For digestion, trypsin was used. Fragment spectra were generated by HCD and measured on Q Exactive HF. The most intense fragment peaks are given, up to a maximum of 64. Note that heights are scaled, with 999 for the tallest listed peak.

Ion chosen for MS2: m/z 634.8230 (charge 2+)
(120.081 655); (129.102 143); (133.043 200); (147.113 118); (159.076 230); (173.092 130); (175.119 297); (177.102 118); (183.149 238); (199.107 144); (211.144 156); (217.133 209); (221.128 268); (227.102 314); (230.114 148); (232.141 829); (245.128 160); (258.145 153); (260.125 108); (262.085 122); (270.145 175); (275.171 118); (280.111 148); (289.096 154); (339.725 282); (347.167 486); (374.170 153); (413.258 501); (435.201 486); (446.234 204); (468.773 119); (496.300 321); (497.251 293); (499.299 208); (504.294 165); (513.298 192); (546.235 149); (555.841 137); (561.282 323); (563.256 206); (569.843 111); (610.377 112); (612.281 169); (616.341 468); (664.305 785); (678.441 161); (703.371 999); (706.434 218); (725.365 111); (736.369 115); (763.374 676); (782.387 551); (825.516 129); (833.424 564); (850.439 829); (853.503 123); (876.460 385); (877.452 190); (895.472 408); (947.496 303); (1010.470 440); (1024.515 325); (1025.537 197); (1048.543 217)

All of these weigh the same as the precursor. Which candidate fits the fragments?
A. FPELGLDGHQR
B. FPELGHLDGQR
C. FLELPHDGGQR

A
Ion types: b and y; matched: 10 for A, 8 for B and 2 for C.

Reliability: 99%
What each peak is: 120.08 -> immonium F | 175.12 -> y1 | 217.13 -> a2 | 245.13 -> b2 | 374.17 -> b3 | 497.25 -> y4 | 561.28 -> y10(2+) | 612.28 -> y5 | 725.37 -> y6 | 782.39 -> y7 | 877.45 -> y8-H2O | 895.47 -> y8 | 1024.52 -> y9
Likely interfering peptide: RPNKPLFTALVTQC[Carbamidomethyl]QK/3 at m/z 634.35, with 147.11 -> y1 | 275.17 -> y2 | 435.20 -> y3 | 496.30 -> b4 | 563.26 -> y4 | 664.31 -> y5 | 706.43 -> b6 | 763.37 -> y6 | 853.50 -> b7 | 876.46 -> y7 | 947.50 -> y8 | 1048.54 -> y9